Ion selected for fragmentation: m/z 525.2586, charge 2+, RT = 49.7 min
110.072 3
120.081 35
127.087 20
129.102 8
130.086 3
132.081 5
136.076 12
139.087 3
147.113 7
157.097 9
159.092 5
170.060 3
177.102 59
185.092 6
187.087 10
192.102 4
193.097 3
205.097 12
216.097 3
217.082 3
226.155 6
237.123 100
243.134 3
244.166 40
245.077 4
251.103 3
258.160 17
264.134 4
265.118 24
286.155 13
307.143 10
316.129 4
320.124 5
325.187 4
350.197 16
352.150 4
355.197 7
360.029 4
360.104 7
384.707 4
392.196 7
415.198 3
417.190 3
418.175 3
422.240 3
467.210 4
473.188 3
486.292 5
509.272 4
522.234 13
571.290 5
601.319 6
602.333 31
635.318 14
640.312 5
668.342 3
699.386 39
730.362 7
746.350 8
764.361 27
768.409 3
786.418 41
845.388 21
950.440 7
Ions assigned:
- y1, 147.113
- y2, 307.143
- y4, 522.234
- y5, 635.318
- y6, 764.361
- y7, 950.440
- b2, 286.155
- b3, 415.198
- y1-H2O, 129.102
- y1-NH3, 130.086
- y3-H2O, 417.190
- y3-NH3, 418.175
- y6-H2O, 746.350
- y7-NH3 2+, 467.210
- a2, 258.160
- imm. W, 159.092
Best candidate: VWELSQC(+57.02)K (prob. 99%)
Mods: carbamidomethylation on C7 | Molecular formula: C46H72N12O14S | Explained intensity: 19% | Bond coverage: 6 of 7 | Precursor neutral mass: 1048.503 Da
Likely also present: GFDEDLEPK, 2+, precursor 525.24. Ions: b2 205.097, y2 244.166, b3 320.124, y4 486.292, y5 601.319, y6 730.362, y7 845.388

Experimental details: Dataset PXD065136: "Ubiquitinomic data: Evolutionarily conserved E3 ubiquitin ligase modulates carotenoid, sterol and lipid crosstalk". The sample was prepared from Phaffia rhodozyma. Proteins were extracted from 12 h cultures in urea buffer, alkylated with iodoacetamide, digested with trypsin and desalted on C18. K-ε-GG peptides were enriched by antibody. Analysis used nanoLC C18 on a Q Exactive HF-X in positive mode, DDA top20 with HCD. Experimental condition: strain: CBS 6938; genotype: wild type; material: cells; time: 12 h culture; extract: K-ε-GG ubiquitin remnant peptide enrichment. Proteolysis was carried out with trypsin. The spectra come from Q Exactive HF-X, and fragmentation was by HCD.